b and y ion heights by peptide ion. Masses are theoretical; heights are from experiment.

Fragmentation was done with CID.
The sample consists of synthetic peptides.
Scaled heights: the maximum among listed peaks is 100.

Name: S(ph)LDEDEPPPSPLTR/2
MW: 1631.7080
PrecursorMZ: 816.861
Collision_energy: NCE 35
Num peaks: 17
396.117 1 b3
432.751 2 y8^2
486.303 10 y4
525.159 2 b4
554.785 1 y10^2
573.336 2 y5
640.186 3 b5
670.388 4 y6
676.820 4 y12^2
767.441 100 y7
769.229 17 b6
864.494 59 y8
866.282 2 b7
963.334 2 b8
993.536 6 y9
1108.563 3 y10
1147.419 4 b10

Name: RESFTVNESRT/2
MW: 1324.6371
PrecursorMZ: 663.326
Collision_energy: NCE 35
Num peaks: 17
286.151 4 b2
363.199 59 y3
492.241 4 y4
520.251 8 b4
520.754 4 y9^2
603.797 53 b10^2
606.284 6 y5
621.299 6 b5
705.353 4 y6
720.367 16 b6
806.400 6 y7
834.410 14 b7
953.469 4 y8
963.453 100 b8
1040.501 14 y9
1050.485 10 b9
1169.543 12 y10

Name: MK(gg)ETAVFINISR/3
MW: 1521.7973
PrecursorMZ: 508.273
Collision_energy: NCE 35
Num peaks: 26
175.119 7 y1
187.596 3 b2^2
245.143 3 y4^2
262.151 16 y2
301.685 9 y5^2
302.642 2 b4^2
338.160 4 b5^2
374.186 7 b2
375.235 64 y3
387.694 28 b6^2
424.753 14 y7^2
460.272 6 y8^2
461.229 41 b7^2
489.278 100 y4
503.228 5 b3
517.771 9 b8^2
574.792 10 b9^2
575.317 34 y10^2
602.362 31 y5
604.276 8 b4
631.334 27 b10^2
675.313 25 b5
696.386 6 y11^2
749.430 24 y6
774.381 34 b6
921.450 15 b7

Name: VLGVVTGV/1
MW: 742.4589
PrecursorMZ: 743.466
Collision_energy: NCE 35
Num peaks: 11
213.160 2 b2
270.181 13 b3
276.155 6 y3
369.250 53 b4
375.224 25 y4
468.318 85 b5
474.292 7 y5
531.314 14 y6
569.366 55 b6
626.387 100 b7
644.398 24 y7

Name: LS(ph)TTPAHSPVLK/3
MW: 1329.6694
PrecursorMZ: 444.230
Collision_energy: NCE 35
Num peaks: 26
130.602 3 y2^2
147.113 9 y1
260.197 8 y2
272.179 10 y5^2
281.090 18 b2
340.708 32 y6^2
359.265 13 y3
376.227 3 y7^2
382.137 3 b3
394.671 47 b7^2
424.753 74 y8^2
438.187 94 b8^2
456.318 16 y4
475.277 42 y9^2
483.185 6 b4
486.713 2 b9^2
525.801 93 y10^2
536.247 47 b10^2
543.350 68 y5
580.238 4 b5
592.789 12 b11^2
609.300 100 y11^2
651.275 4 b6
680.409 14 y6
751.446 2 y7
848.499 7 y8

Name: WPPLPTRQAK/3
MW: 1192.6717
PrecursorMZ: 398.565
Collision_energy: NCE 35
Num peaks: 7
284.139 9 b2
350.709 2 y6^2
381.192 3 b3
455.777 100 y8^2
504.303 74 y9^2
524.290 3 b9^2
700.410 3 y6